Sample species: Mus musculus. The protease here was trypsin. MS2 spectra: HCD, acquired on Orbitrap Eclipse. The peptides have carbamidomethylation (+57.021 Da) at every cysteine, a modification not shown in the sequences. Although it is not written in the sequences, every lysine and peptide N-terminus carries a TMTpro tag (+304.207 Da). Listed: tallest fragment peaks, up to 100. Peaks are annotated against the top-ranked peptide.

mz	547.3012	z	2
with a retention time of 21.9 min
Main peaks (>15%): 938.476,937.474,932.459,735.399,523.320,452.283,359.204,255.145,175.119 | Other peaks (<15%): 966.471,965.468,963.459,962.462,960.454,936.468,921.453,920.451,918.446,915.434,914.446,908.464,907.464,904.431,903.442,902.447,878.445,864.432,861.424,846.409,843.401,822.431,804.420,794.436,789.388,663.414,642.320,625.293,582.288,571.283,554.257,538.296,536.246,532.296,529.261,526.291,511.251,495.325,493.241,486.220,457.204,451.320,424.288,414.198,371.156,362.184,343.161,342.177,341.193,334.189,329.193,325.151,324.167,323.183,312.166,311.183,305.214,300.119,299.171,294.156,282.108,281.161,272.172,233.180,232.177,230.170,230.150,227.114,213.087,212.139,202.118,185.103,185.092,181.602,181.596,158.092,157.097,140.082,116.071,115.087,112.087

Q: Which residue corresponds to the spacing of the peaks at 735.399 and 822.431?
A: The gap equals 87.032 and corresponds to serine (S), which has a residue mass of 87.032.

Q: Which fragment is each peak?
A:
y1	175.119
y2	272.172
y3	359.204
y5	571.283
y6	642.320
b1	452.283
b2	523.320
b4	735.399
b5	822.431
y1-NH3	158.092
y2-NH3	255.145
y3-H2O	341.193
y3-NH3	342.177
y4-NH3	457.204
y5-NH3	554.257
y6-NH3	625.293
b5-H2O	804.420
a1	424.288
a2	495.325
a5	794.436
precursor-H2O^2	538.296
internal-SP-CO	157.097
internal-SP	185.092
internal-PD	213.087
internal-PDS-H2O	282.108
internal-PDS	300.119
internal-APDS	371.156
imm R-NH3	112.087
whole tag	305.214

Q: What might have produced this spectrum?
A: FAPDSPR
How sure: high

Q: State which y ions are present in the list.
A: y1, y2, y3, y5 and y6.

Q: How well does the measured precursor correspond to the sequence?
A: The calculated m/z equals 547.3017; accordingly, the error equals -0.9 ppm.

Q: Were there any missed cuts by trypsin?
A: No missed sites.